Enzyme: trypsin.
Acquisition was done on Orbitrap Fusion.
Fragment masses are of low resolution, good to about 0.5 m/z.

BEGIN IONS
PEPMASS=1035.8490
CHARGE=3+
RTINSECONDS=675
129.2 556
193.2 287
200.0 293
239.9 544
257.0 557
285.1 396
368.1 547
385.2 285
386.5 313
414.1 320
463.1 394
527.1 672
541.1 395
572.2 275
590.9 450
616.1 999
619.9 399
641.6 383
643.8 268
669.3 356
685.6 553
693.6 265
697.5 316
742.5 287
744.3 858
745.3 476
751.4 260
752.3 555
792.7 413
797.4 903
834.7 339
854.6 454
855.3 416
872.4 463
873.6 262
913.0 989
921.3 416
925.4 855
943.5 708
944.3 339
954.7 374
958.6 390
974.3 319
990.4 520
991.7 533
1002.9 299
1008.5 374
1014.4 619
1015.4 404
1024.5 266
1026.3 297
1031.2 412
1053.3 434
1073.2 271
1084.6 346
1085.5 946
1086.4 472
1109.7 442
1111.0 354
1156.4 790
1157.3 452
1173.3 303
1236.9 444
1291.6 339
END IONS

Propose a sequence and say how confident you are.
RQQQQQQQQQQQQQQAAAAQQAAQQAK
Est. probability: 99%

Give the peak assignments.
y6 (616.1) | y7 (744.3) | y8 (872.4) | y9 (943.5) | y10 (1014.4) | y11 (1085.5) | y12 (1156.4) | y16^2 (834.7) | b2 (285.1) | b4 (541.1) | b5 (669.3) | b6 (797.4) | b8 (1053.3) | y2-18 (200.0) | a2 (257.0) | a3 (385.2) | b8^2 or y5-18 (527.1) | b7 or y9-18 (925.4) | y7 isotope (745.3) | y10 isotope (1015.4) | y11 isotope (1086.4) | y12 isotope (1157.3)

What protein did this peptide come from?
Grunge, isoform J (Gug, M9PHT1, Drosophila melanogaster), residues 1779 to 1805.

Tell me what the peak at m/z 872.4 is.
m/z: 872.4 | Ion: y8 | Description: the last 8 residues (QQAAQQAK), charge 1+

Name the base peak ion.
m/z 616.1 is assigned as y6, that is, the last 6 residues (AAQQAK), charge 1+.